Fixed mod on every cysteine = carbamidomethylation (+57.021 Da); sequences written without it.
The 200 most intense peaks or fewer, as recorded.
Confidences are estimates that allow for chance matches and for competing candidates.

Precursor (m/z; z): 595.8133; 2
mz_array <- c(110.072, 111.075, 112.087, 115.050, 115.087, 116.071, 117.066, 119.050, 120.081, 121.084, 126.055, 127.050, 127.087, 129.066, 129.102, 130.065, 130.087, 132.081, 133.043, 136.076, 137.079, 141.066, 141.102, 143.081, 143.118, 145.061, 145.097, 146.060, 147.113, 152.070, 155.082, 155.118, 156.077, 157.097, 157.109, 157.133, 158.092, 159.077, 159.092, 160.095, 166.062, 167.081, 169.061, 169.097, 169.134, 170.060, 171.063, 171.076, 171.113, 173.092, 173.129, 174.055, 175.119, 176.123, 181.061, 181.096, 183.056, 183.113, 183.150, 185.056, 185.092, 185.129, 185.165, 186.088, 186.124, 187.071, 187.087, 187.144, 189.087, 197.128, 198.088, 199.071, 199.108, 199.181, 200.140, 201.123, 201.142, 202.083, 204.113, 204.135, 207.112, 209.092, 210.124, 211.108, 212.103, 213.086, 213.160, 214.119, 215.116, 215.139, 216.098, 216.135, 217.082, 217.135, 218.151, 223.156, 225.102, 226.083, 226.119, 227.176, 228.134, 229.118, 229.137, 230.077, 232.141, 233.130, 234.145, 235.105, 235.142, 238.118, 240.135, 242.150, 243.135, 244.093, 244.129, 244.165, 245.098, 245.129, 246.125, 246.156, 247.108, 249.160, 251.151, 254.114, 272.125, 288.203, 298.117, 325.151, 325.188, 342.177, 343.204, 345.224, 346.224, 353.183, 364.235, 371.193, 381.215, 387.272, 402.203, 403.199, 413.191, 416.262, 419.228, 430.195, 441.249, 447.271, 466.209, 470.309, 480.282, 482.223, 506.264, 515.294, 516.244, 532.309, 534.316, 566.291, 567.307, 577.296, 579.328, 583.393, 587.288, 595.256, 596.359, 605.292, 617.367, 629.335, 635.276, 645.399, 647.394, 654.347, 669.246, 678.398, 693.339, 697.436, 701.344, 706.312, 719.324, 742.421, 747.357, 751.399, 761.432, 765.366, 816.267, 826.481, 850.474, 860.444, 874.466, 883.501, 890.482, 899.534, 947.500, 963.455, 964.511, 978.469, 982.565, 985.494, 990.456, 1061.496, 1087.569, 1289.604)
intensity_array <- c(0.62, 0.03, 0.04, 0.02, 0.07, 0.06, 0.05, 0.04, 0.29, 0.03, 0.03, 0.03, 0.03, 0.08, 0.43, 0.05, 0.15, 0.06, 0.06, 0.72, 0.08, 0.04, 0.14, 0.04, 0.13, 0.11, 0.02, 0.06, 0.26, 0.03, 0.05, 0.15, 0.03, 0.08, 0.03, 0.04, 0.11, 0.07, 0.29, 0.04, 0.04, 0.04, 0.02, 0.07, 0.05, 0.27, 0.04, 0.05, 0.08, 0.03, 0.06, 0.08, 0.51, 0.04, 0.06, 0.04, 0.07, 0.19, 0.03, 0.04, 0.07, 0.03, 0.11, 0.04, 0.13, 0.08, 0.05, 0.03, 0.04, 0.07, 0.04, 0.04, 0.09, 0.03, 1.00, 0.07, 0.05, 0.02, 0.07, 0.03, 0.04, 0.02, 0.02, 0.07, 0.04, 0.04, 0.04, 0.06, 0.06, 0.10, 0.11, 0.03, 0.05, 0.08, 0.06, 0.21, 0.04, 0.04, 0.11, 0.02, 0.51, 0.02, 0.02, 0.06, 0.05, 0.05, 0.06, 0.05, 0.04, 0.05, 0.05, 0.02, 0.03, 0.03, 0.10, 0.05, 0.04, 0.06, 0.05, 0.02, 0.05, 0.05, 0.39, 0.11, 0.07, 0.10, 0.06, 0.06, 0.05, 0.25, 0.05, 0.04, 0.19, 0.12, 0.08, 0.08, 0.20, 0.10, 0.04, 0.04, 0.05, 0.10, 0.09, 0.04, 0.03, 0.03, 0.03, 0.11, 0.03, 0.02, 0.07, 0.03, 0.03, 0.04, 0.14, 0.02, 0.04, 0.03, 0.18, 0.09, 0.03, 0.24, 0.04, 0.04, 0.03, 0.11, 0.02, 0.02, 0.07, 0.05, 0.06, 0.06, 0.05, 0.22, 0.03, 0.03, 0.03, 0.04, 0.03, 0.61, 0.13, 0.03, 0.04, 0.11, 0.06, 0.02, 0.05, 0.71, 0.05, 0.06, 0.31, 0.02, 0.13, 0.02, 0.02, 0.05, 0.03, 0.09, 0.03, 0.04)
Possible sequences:
- SGVGENIM(ox)VIR (confidence 0.90)
Chemical formula: C49H87N15O17S; Theoretical neutral mass: 1189.6125 Da; Mass error: -0.4 ppm; Matched intensity: 18%; Observed mass: 1189.612 Da
What each peak is: 175.119 (y1), 288.203 (y2), 387.272 (y3), 647.394 (y5), 761.432 (y6), 890.482 (y7), 947.500 (y8), 145.061 (b2), 244.129 (b3), 430.195 (b5), 157.109 (y1-H2O), 158.092 (y1-NH3), 470.309 (y4-CH4SO), 583.393 (y5-CH4SO), 697.436 (y6-CH4SO), 826.481 (y7-CH4SO), 883.501 (y8-CH4SO), 982.565 (y9-CH4SO), 127.050 (b2-H2O), 226.119 (b3-H2O), 117.066 (a2), 216.135 (a3), 112.087 (immonium R-NH3), 176.123 (y1 isotope)

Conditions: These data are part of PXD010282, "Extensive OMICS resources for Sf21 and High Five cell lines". The study covers Spodoptera frugiperda and Trichoplusia ni. Recorded for this sample: strain: Sf21; material: cells; extract: tryptic peptides, high pH reversed-phase prefractionated; method: MaxQuant Andromeda peak list, HCD FTMS. The proteins had been digested by trypsin. Processing: isotope clusters collapsed and converted to charge 1; other peaks left as measured.